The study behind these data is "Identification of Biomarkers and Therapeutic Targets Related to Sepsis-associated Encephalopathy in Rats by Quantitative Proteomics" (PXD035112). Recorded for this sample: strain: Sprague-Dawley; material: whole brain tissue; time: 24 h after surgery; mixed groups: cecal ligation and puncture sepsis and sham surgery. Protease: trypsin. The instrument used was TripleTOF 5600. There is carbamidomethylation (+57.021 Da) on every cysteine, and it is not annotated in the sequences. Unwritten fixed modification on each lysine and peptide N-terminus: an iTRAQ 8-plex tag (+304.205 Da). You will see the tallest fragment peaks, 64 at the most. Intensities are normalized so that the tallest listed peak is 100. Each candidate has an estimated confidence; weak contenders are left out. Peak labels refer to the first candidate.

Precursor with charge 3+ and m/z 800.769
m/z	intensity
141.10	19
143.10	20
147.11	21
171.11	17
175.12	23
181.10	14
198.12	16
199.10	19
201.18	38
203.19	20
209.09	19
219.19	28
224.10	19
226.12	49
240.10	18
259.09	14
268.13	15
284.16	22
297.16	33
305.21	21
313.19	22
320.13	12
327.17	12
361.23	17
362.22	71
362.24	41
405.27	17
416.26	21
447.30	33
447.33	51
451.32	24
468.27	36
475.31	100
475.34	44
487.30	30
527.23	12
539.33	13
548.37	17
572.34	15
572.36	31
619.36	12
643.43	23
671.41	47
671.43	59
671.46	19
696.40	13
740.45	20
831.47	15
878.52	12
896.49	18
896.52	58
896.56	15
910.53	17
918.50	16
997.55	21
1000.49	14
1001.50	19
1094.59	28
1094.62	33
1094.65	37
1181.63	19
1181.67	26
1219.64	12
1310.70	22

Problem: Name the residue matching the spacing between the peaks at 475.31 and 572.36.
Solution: Spacing 97.05 -> proline (P), residue mass 97.05.

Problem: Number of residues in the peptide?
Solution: It has 21 residues.

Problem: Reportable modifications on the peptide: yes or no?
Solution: No.

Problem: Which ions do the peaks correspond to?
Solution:
- 175.12: y1 +R
- 416.26: y4 +AGI
- 487.30: y5 +A
- 896.52: y9
- 1094.62: y11 +PT
- 1181.67: y12 +S
- 1310.70: y13 +E
- 362.24: b1 +G
- 475.31: b2 +L
- 572.36: b3 +P
- 671.43: b4 +V
- 918.50: b6 +SC
- 1219.64: b9 +TAE
- 740.45: b5-H2O
- 447.33: a2
- 284.16: internal-PVS
- 313.19: internal-QAL
- 305.21: intact tag

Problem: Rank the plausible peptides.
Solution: GLPVSCTAESPTPQALAAGIR (99%)

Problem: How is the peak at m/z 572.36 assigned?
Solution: m/z 572.36 = b3; the first 3 residues (GLP), charge 1+.

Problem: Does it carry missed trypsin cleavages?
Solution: No.

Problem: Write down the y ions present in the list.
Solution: y1, y4, y5, y9, y11, y12 and y13.

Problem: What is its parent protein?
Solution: Uroporphyrinogen III synthase (Uros, Q5XIF2), residues 244 to 264.